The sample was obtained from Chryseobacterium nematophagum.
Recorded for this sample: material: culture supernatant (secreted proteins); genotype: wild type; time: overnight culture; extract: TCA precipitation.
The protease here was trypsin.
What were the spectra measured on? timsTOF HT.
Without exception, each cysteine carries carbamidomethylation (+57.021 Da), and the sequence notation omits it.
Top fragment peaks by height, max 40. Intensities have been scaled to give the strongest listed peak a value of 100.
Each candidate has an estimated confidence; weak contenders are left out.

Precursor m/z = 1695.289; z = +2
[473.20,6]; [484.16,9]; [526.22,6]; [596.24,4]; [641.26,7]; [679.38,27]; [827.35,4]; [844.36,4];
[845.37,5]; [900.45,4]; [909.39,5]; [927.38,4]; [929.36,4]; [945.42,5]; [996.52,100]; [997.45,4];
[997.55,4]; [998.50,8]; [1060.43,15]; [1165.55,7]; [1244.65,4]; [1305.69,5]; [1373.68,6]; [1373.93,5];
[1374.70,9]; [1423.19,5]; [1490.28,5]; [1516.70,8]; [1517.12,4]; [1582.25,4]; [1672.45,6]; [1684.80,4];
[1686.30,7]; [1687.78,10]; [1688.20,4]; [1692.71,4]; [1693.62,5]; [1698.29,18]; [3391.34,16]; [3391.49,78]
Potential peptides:
#1 ETQNANWTN(deam)FYSNIQGFN(deam)YVPGYEYVLR, 0.35
#2 ETQNANWTN(deam)FYSNIQGFNYVPGYEYVLR via the M+1 peak, 0.25
#3 ETQNANWTNFYSNIQGFN(deam)YVPGYEYVLR via the M+1 peak, 0.20
#4 none of these, 0.20
The extra dalton could be deamidation or an isotope peak.
Neutral mass: 3388.563 Da
Identified fragments under the best match: 473.20 b4+; 526.22 b5-H2O+; 641.26 b6-NH3+; 679.38 y5+; 844.36 b7+; 927.38 b8-H2O+; 945.42 b8+; 996.52 y8+; 1060.43 b9+; 1165.55 y19++; 1373.68 y11+; 1687.78 y14-H2O+